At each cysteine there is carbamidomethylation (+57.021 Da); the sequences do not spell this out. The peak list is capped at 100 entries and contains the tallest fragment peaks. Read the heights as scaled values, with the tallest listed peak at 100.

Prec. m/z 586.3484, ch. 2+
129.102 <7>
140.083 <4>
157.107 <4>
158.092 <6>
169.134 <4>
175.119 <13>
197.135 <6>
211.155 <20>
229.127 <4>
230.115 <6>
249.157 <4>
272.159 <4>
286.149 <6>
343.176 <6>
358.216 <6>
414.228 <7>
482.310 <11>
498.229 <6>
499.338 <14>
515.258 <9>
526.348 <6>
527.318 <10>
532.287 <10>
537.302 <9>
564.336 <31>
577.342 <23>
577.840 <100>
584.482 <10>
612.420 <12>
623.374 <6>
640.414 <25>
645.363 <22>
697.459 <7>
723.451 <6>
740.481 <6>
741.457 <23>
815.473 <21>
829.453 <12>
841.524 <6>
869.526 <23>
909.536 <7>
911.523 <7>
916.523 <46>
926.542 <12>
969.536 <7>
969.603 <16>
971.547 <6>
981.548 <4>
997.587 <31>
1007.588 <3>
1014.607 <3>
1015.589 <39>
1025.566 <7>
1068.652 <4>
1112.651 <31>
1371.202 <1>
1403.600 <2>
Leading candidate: RVTGIITQGAR [99%]
PTMs: none
Theoretical neutral mass: 1170.6833 Da
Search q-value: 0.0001
Identified fragments:
y(1) +R 175.119
y(5) 532.287
y(6) +I 645.363
y(8) +GI 815.473
y(9) +T 916.523
y(10) +V 1015.589
b(6) 640.414
b(7) +T 741.457
b(8) +Q 869.526
b(9) +G 926.542
b(10) +A 997.587
y(1)-18 157.107
y(1)-17 158.092
y(2)-17 229.127
y(3)-17 286.149
y(5)-17 515.258
b(7)-18 723.451
a(6) 612.420
a(8) 841.524
parent-18(2+) 577.342
parent-17(2+) 577.840
internal-TQ 230.115
internal-TGI 272.159

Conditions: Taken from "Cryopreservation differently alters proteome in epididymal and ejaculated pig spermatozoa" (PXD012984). The material is from Sus scrofa domesticus. The protease used was trypsin. Instrument used: TripleTOF 5600.